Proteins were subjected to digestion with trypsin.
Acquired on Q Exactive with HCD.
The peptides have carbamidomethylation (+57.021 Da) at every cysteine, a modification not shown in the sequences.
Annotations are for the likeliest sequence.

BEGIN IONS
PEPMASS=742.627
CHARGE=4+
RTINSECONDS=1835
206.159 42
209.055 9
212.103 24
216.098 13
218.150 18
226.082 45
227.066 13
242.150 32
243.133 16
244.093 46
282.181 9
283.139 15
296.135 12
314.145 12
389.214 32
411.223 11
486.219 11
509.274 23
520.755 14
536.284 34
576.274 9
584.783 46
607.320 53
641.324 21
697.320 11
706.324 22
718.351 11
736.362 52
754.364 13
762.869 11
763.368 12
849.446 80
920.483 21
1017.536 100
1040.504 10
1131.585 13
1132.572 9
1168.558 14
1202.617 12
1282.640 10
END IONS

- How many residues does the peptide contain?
  It contains 28 residues.

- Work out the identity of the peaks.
  1017.536 y10 | 849.446 y8 | 607.320 y6 | 736.362 y7 | 584.783 b11^2+ | 244.093 b2 | 226.082 b2-H2O | 536.284 y5 | 242.150 internal QI | 389.214 y4 | 212.103 internal NP | 509.274 y10^2+ | 706.324 b13^2+ | 920.483 y9 | 218.150 y2 | 243.133 internal LE | 283.139 internal PNA | 1168.558 b11 | 1131.585 y11 | 227.066 b2-NH3 | 216.098 a2 | 314.145 internal QAN | 763.368 b14^2+ iso1 | 1202.617 y12 | 762.869 b14^2+ | 718.351 y7-H2O | 486.219 internal LEDQ | 411.223 internal PALE | 697.320 b13-H2O^2+ | 282.181 internal PAL | 576.274 b11-NH3^2+

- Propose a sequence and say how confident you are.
  ENPNANKGTLEDQIIQANPALEAFGNAK [very strong, 99%]

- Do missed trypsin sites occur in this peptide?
  Yes: after K7 (1 in all).

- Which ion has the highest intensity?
  That peak, m/z 1017.536, is y10: the last 10 residues (PALEAFGNAK), charge 1+.

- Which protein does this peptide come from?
  Myosin-6 (Myh6, Q02566), residues 208 to 235.